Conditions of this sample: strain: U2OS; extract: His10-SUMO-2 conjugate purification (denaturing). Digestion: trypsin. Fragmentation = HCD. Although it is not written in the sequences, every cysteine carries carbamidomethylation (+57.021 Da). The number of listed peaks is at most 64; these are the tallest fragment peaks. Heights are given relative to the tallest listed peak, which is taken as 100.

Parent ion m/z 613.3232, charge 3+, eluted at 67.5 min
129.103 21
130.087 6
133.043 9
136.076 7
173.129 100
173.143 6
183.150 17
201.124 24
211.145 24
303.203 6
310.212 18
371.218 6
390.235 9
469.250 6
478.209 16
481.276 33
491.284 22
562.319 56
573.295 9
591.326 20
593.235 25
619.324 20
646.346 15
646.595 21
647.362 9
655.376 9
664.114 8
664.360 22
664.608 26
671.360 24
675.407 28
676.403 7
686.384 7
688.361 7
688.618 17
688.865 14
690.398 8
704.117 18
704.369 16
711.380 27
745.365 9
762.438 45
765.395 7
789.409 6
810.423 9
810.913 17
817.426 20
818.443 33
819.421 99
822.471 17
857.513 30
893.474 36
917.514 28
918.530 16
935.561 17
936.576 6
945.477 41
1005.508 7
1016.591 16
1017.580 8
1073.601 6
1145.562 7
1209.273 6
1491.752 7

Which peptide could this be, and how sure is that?
SLSERLMQMSLATSGVK (prob. 0.99)

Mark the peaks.
173.13 [a2]; 819.42 [y15++]; 562.32 [y6]; 762.44 [y8]; 945.48 [b8]; 893.47 [y9]; 675.41 [y7]; 711.38 [y13++]; 201.12 [b2]; 491.28 [y5]; 129.10 [y1-H2O]; 817.43 [b7]; 810.91 [y15-NH3++]; 810.42 [y15-H2O++]; 390.24 [y4]; 573.30 [b5]; 686.38 [b6]; 130.09 [y1-NH3]; 303.20 [y3]

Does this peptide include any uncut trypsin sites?
1; cleavage was missed after R5.

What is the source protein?
Angiomotin (AMOT, Q4VCS5), residues 173 to 189.

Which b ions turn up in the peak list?
b2, b5, b6, b7 and b8.